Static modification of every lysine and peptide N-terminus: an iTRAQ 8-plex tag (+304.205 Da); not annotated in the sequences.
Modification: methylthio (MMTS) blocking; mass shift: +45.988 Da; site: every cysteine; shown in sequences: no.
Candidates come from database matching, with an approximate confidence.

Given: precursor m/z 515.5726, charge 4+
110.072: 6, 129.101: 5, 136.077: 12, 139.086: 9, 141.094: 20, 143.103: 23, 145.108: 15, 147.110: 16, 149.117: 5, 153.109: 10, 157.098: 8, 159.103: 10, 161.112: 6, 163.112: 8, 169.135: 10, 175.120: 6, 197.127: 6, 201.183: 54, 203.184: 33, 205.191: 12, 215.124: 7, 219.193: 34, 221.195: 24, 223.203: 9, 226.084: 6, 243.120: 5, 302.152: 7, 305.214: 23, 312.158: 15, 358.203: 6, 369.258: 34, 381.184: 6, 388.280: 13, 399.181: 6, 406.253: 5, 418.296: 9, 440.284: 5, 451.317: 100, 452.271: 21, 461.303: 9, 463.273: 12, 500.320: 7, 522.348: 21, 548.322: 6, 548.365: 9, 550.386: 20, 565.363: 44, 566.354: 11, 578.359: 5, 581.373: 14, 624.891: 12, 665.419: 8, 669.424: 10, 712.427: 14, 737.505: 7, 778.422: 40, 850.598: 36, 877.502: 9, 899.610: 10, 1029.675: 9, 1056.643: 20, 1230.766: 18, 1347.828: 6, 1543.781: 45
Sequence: KLPVDSVFNK
Est. probability: 99%
Modifications: only the fixed ones
Bond coverage: 7 of 9
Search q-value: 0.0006
Protein: RNA-binding protein 25 (RBM25, P49756)
Protein positions: 688-697
Residues whose order the peaks leave open: P3-D5
What each peak is: 305.214 [cleaved tag] | 369.258 [b1 2+] | 406.253 [y4 2+] | 451.317 [y1] | 565.363 [y2] | 581.373 [b5 2+] | 624.891 [b6 2+] | 665.419 [b7-H2O 2+] | 712.427 [y3] | 737.505 [b1] | 850.598 [b2] | 1029.675 [b4-NH3] | 1230.766 [b6-H2O] | 1347.828 [b7]

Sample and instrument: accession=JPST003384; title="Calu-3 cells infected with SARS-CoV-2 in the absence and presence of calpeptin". In terms of species, the sample is from Homo sapiens. Experimental condition: strain: Calu-3; material: cells. The protein sample was treated with trypsin for digestion. The peptides were measured on TripleTOF 5600.